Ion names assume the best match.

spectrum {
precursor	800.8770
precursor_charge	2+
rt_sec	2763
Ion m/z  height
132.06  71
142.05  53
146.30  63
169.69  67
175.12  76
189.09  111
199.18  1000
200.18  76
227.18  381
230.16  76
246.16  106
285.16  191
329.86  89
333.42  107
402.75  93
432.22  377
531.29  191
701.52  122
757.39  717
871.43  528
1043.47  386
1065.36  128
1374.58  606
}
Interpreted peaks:
- 175.12: y1 +R
- 246.16: y2 +A
- 432.22: y4 +GE
- 531.29: y5 +V
- 757.39: y7 +PE
- 871.43: y8 +N
- 1043.47: y10 +GD
- 1374.58: y13 +SED
- 227.18: b2 +II
- 199.18: a2
Best candidate: IISEDGDNPEVGEAR
Estimated confidence: near certain
Monoisotopic mass: 1599.7376 Da
Intensity explained: 78%
Source protein: PAX-interacting protein 1 (PAXIP1, Q6ZW49)
Location: 49-63
Observed mass: 1599.739 Da

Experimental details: Source organism: Homo sapiens. Sample conditions: material: cultured cells; fraction: HILIC fraction 11. Fragmentation was done with HCD.